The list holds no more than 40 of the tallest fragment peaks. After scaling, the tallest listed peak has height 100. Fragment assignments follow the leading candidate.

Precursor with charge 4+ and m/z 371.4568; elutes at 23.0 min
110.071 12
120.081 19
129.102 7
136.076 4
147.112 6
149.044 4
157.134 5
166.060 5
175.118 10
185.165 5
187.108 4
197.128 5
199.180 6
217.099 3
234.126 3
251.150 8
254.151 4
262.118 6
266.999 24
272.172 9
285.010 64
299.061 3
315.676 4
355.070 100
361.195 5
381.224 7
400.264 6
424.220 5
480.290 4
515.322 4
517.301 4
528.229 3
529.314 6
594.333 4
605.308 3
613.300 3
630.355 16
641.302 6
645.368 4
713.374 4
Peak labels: y1 +R = 175.118, y2 +P = 272.172, y3 +K = 400.264, y4 +E = 529.314, y5 +T = 630.355, y5++ = 315.676, y10+++ = 424.220, a2 = 185.165, immonium H = 110.071, immonium F = 120.081
Suggested sequence: VLHFNEITEKPR 99%
Monoisotopic mass: 1481.7991 Da | Precursor mass error: -0.7 ppm | Matched intensity: 22% | Backbone bonds with an ion: 6 of 11 | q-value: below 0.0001

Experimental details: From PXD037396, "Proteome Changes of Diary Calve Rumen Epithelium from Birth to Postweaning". Taxonomy: Bos taurus. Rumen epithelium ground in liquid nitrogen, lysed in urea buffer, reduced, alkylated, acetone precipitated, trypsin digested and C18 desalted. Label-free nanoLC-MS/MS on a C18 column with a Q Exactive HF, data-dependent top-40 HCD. Conditions of this sample: strain: Holstein; material: rumen epithelium. The proteins were cleaved with trypsin. These are HCD spectra acquired on Q Exactive HF.